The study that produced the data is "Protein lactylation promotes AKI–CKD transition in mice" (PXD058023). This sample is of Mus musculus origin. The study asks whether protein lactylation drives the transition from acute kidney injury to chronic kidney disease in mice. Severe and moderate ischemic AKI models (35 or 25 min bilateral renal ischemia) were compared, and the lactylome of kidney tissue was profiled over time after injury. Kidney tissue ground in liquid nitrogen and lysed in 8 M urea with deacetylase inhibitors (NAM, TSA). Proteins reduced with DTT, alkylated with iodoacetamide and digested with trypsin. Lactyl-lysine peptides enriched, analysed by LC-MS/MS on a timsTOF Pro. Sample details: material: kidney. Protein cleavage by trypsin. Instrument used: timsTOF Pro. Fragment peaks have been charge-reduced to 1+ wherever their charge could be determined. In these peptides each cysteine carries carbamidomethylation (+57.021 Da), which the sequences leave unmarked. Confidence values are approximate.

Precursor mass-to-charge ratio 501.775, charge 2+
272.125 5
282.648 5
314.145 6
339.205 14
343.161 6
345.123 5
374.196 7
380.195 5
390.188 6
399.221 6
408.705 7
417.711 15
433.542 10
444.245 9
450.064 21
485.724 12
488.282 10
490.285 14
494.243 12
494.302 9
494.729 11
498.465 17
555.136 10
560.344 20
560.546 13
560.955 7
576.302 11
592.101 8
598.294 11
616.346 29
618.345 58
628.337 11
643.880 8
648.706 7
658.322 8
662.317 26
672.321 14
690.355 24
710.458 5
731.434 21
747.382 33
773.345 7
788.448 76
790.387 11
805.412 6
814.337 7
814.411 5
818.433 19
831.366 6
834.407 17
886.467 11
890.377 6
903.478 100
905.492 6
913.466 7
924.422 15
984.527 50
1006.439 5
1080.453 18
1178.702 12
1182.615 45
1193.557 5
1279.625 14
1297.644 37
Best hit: VDGLQK[+86.0368]EK (confidence 0.70); alternatively VDGLQKEK[+86.0368] (confidence 0.20)
Too few site-determining ions to place the modification firmly.
Taxon: Mus musculus
Neutral mass: 1001.535 Da
Explained peaks for the leading candidate: b(3)+ = 272.125, y(3)+ = 490.285, y(4)+ = 618.345, y(5)+ = 731.434, y(6)+ = 788.448, y(7)-NH3+ = 886.467, y(7)+ = 903.478